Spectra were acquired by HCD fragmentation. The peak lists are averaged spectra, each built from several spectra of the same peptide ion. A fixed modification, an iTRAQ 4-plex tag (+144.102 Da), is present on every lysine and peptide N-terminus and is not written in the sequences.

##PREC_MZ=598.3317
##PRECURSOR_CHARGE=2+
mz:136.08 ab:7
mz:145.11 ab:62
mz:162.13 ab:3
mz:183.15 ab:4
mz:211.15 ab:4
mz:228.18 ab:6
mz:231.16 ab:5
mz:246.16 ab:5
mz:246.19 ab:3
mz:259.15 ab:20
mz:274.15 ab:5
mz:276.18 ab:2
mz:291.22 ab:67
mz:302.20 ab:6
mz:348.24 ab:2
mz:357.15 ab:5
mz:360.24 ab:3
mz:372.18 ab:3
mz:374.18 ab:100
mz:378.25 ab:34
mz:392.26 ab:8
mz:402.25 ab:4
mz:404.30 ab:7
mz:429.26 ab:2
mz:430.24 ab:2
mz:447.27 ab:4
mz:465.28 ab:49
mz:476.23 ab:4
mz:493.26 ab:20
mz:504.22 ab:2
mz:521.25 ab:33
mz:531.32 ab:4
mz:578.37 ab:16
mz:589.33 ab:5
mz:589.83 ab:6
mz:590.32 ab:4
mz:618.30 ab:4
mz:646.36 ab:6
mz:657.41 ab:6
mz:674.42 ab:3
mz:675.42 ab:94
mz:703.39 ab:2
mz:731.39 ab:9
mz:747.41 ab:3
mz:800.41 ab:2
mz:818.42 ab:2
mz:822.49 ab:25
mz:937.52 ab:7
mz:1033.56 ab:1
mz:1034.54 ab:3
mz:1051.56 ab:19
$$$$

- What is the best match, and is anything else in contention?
  1. NDFPLSSK (prob. 99%)

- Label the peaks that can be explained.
  - intact tag, 145.11
- int(PL-CO), 183.15
- int(PL), 211.15
- a1+, 231.16
- b1+, 259.15
- y1+, 291.22
- b2-NH3+, 357.15
- y2-H2O+, 360.24
- b2+, 374.18
- y2+, 378.25
- y3-H2O+, 447.27
- y3+, 465.28
- a3+, 493.26
- b3-NH3+, 504.22
- b3+, 521.25
- y4+, 578.37
- precursor-H2O++, 589.33
- precursor-NH3++, 589.83
- precursor-NH3++ 13C, 590.32
- b4+, 618.30
- y5-H2O+, 657.41
- y5+, 675.42
- a5+, 703.39
- b5+, 731.39
- b6-H2O+, 800.41
- b6+, 818.42
- y6+, 822.49
- y7+, 937.52